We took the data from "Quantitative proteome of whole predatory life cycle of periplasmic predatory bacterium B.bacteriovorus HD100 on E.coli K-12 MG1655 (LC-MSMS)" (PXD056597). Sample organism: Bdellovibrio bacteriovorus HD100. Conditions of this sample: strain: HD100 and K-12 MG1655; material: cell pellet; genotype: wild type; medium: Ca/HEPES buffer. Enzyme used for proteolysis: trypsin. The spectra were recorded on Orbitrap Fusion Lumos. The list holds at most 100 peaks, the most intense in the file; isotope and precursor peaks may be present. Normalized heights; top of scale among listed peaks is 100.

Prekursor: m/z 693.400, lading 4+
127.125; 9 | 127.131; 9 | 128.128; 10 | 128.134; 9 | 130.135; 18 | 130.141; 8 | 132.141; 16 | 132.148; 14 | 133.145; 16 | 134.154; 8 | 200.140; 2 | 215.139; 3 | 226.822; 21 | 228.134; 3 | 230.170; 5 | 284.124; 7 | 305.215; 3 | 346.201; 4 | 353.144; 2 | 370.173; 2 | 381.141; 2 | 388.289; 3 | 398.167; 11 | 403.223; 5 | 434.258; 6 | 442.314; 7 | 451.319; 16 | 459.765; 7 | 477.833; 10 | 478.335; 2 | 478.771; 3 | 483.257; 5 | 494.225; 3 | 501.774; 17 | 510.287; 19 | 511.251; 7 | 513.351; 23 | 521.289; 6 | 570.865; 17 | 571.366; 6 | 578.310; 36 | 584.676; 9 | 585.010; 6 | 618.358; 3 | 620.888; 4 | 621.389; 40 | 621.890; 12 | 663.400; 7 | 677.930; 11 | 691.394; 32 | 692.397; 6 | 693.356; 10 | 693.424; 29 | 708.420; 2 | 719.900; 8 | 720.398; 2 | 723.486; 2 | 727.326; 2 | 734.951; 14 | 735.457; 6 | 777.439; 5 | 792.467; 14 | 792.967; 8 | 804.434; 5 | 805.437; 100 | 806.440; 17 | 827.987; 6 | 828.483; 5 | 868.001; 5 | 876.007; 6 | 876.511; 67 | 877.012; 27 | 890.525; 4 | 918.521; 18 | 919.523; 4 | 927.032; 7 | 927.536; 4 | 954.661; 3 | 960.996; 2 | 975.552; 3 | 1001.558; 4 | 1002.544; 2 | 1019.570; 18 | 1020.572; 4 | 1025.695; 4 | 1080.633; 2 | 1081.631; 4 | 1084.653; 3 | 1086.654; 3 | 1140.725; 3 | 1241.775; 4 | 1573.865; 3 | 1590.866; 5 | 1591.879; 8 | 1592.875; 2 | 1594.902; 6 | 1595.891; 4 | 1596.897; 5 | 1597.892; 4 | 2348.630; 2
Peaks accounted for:
ion	m/z
y1 +K[TMTpro]	451.319
y2 2+ +K[TMTpro]	442.314
y3 +A	954.661
y3 2+	477.833
y4 +A	1025.695
y4 2+	513.351
y5 +D	1140.725
y5 2+	570.865
y6 +T	1241.775
y6 2+	621.389
y7 2+ +L	677.930
y8 2+ +N	734.951
y9 2+ +D	792.467
y10 2+ +A	827.987
y11 2+ +P	876.511
y11 3+	584.676
y12 2+ +T	927.032
y12 3+	618.358
b1 +[TMTpro]-E	434.258
b2 +S	521.289
b3 +G	578.310
b4 +L	691.394
b5 +N	805.437
b6 +I	918.521
b7 +T	1019.570
y11-NH3 2+	868.001
b7-H2O	1001.558
b7-NH3	1002.544
a4	663.400
a5	777.439
a6	890.525
int LN-CO	200.140
int IT	215.139
int LN	228.134
int PAD	284.124
int PADN	398.167
int PADNL	511.251
cleaved tag	305.215
reporter	127.125
reporter	127.131
reporter	128.128
reporter	128.134
reporter	130.135
reporter	130.141
reporter	132.141
reporter	132.148
reporter	133.145
reporter	134.154
y3 2+ isotope	478.335
y5 2+ isotope	571.366
y11 3+ isotope	585.010
y6 2+ isotope	621.890
b4 isotope	692.397
y8 2+ isotope	735.457
y9 2+ isotope	792.967
b5 isotope	806.440
y10 2+ isotope	828.483
y11 2+ isotope	877.012
b6 isotope	919.523
y12 2+ isotope	927.536
b7 isotope	1020.572
Rank 1: [TMTpro]-ESGLNITPADNLTDAAK[TMTpro]K[TMTpro] (secure, 99%)
Chemical formula: C102[13C]21H207N25[15N]6O39
Calculated mass: 2769.5694 Da
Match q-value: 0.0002
Organism: Bdellovibrio bacteriovorus
Residues the ladder does not order: none